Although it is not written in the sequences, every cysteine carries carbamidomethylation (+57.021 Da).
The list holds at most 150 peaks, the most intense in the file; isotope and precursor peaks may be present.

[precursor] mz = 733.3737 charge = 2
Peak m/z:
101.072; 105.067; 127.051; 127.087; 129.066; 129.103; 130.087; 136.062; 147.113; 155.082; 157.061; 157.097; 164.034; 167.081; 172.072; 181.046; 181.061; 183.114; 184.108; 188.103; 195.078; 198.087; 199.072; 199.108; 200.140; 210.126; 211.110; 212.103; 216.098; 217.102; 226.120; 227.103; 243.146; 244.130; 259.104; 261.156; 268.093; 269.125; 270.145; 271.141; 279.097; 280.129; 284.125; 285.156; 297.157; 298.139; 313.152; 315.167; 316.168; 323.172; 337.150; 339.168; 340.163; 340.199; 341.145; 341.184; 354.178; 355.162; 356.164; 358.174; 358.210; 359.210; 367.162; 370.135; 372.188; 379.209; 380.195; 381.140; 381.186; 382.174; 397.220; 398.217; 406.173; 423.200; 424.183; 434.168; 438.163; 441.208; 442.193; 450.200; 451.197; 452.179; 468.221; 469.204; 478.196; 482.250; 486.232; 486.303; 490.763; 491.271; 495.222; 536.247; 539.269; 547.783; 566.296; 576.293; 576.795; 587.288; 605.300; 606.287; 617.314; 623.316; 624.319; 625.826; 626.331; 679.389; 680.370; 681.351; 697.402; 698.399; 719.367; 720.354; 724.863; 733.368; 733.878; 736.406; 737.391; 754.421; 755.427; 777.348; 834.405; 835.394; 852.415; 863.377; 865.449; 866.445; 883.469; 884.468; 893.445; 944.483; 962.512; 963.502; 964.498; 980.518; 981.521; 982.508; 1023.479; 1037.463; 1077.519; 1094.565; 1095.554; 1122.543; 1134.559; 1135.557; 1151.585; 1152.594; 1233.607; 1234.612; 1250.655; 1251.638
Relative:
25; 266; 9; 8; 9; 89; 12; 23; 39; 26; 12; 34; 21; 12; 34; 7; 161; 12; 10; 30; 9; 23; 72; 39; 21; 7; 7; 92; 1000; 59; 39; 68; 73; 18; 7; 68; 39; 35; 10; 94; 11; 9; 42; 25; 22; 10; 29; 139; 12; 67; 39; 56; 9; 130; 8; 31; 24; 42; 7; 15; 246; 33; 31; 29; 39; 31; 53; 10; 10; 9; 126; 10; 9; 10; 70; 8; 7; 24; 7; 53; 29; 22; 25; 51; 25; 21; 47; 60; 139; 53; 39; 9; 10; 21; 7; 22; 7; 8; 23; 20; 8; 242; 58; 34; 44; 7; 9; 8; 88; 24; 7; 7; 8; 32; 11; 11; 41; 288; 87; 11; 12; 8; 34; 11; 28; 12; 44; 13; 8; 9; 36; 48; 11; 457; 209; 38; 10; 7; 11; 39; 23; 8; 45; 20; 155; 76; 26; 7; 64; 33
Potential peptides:
- SQVGNPEGPNKPNK [99%]
Precursor error: +0.5 ppm
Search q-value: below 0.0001
Protein match: Fructose-bisphosphate aldolase (fba, P53444)
Protein positions: 316-329
Protein's organism: Neurospora crassa
Precursor neutral mass: 1464.733 Da
Residues the ladder does not order: S1-Q2, P9-N10
Interpreted peaks: 101.072 immonium Q, 127.087 internal-GP-CO, 129.103 y1-H2O+, 130.087 y1-NH3+, 147.113 y1+, 155.082 internal-GP, 157.097 internal-VG, 172.072 internal-GN, 184.108 internal-NP-CO, 188.103 a2+, 198.087 b2-H2O+, 199.072 b2-NH3+, 199.108 internal-PE-CO, 212.103 internal-NP, 216.098 b2+, 217.102 b2+ isotope, 227.103 internal-PE, 243.146 y2-H2O+, 244.130 y2-NH3+, 261.156 y2+, 269.125 internal-GNP, 271.141 internal-VGN, 284.125 internal-PEG, 285.156 internal-QVG, 297.157 b3-H2O+, 298.139 b3-NH3+, 315.167 b3+, 316.168 b3+ isotope, 340.199 y3-H2O+, 341.145 internal-NPE, 341.184 y3-NH3+, 354.178 b4-H2O+, 355.162 b4-NH3+, 356.164 b4-NH3+ isotope, 358.210 y3+, 359.210 y3+ isotope, 372.188 b4+, 397.220 internal-GPNK, 468.221 b5-H2O+, 469.204 b5-NH3+, 482.250 y9-NH3++, 486.232 b5+, 486.303 y4+, 490.763 y9++, 495.222 internal-PEGPN, 539.269 y10-NH3++, 547.783 y10++, 576.293 y11++, 576.795 y11++ isotope, 617.314 y12-NH3++, 623.316 internal-PEGPNK, 624.319 internal-PEGPNK isotope, 625.826 y12++, 626.331 y12++ isotope, 680.370 y6-NH3+, 681.351 y13-NH3++, 697.402 y6+, 698.399 y6+ isotope, 724.863 precursor-NH3++, 737.391 y7-NH3+, 754.421 y7+, 755.427 y7+ isotope, 865.449 y8-H2O+, 866.445 y8-H2O+ isotope, 883.469 y8+, 884.468 y8+ isotope, 962.512 y9-H2O+, 963.502 y9-NH3+, 964.498 y9-NH3+ isotope, 980.518 y9+, 981.521 y9+ isotope, 1094.565 y10+, 1134.559 y11-NH3+, 1135.557 y11-NH3+ isotope, 1151.585 y11+, 1152.594 y11+ isotope, 1250.655 y12+

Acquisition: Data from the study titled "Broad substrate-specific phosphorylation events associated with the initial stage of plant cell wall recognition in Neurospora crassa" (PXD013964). Source organism: Neurospora crassa. Peptides were generated by digestion with trypsin. The instrument used was Q Exactive.